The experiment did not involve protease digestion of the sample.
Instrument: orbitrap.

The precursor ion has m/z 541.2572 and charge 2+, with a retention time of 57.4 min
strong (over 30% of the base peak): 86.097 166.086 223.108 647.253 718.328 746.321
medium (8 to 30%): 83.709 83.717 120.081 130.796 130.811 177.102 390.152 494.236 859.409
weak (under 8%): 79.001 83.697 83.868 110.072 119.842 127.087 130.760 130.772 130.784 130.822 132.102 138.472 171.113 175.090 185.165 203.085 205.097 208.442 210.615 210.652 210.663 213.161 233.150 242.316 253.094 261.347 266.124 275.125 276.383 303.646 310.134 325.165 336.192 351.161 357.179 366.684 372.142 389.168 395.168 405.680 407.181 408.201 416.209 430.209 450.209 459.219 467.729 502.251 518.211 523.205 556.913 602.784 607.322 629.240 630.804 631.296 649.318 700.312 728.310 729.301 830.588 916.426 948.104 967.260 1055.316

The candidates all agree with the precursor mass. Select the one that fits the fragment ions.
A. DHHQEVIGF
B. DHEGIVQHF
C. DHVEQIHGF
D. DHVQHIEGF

Option A. A count of matched b and y ions gives 11 for A, 3 for B, 6 for C and 6 for D.

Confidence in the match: secure, 99%
Explained peaks:
mz,ion
166.086,y1
223.108,y2
336.192,y3
253.094,b2
390.152,b3
518.211,b4
647.253,b5
746.321,b6
859.409,b7
430.209,b7^2+
916.426,b8
205.097,y2-18
372.142,b3-18
629.240,b5-18
728.310,b6-18
729.301,b6-17
450.209,b8-17^2+
718.328,a6
171.113,internal-IG
185.165,internal-VI-28
213.161,internal-VI
266.124,internal-HQ
275.125,internal-HH
357.179,internal-QEV
395.168,internal-HQE
494.236,internal-HQEV
86.097,immonium L/I
110.072,immonium H
120.081,immonium F